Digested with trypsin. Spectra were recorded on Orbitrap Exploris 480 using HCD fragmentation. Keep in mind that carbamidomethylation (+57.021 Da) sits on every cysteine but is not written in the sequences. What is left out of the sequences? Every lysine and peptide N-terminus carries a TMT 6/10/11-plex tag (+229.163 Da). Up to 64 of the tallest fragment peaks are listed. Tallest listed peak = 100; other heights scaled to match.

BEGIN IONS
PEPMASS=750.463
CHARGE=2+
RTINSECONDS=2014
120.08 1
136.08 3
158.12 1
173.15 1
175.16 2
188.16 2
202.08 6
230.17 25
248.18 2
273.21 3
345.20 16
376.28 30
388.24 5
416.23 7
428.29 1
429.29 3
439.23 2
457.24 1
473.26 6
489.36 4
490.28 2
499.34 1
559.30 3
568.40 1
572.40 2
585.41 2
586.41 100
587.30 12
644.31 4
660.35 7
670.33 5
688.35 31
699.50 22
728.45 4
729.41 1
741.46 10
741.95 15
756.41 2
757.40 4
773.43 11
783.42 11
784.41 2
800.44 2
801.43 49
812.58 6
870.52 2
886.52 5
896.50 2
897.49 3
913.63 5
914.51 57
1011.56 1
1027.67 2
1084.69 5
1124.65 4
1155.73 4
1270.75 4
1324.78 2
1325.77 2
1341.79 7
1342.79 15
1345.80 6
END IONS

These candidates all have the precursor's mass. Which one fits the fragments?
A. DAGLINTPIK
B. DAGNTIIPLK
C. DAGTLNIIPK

DAGNTIIPLK, choice B. Matches (b and y ions) = 12 for A, 18 for B and 12 for C.

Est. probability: 99%
Peak identities:
376.28 y1
489.36 y2
586.41 y3
699.50 y4
812.58 y5
913.63 y6
1027.67 y7
1084.69 y8
1155.73 y9
345.20 b1
416.23 b2
473.26 b3
587.30 b4
688.35 b5
801.43 b6
914.51 b7
1011.56 b8
1124.65 b9
568.40 y3-H2O
670.33 b5-H2O
783.42 b6-H2O
784.41 b6-NH3
896.50 b7-H2O
897.49 b7-NH3
388.24 a2
559.30 a4
660.35 a5
773.43 a6
886.52 a7
741.46 precursor-H2O(2+)
741.95 precursor-NH3(2+)
230.17 whole tag